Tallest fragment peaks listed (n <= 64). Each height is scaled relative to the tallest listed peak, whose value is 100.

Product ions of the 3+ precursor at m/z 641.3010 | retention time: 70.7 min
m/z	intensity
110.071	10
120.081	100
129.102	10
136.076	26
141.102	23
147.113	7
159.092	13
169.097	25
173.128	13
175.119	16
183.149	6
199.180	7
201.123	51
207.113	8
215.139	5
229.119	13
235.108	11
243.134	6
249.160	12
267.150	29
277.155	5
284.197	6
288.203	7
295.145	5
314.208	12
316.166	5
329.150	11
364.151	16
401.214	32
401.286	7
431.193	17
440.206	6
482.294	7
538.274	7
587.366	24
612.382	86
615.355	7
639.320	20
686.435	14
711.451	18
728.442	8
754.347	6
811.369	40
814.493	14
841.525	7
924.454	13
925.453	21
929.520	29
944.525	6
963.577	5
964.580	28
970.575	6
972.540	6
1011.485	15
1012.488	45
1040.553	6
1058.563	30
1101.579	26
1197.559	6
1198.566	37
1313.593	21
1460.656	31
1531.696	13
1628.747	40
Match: FFPAFDWSLGDTHPER (almost certain)
Mods: none; Formula: C91H120N22O25; Share of listed intensity explained: 29%; Observed mass: 1920.881 Da; Termini: one end was not made by the enzyme
Peak annotations: 175.119 -> y_1, 401.214 -> y_3, 538.274 -> y_4, 639.320 -> y_5, 754.347 -> y_6, 811.369 -> y_7, 924.454 -> y_8, 1011.485 -> y_9, 1197.559 -> y_10, 295.145 -> b_2, 267.150 -> a_2, 316.166 -> internal FPA, 431.193 -> internal PAFD, 110.071 -> immonium H, 120.081 -> immonium F, 159.092 -> immonium W

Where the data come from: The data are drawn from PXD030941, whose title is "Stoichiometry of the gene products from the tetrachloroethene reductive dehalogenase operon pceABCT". Digestion protease: trypsin. The instrument in this experiment was Orbitrap Exploris 480.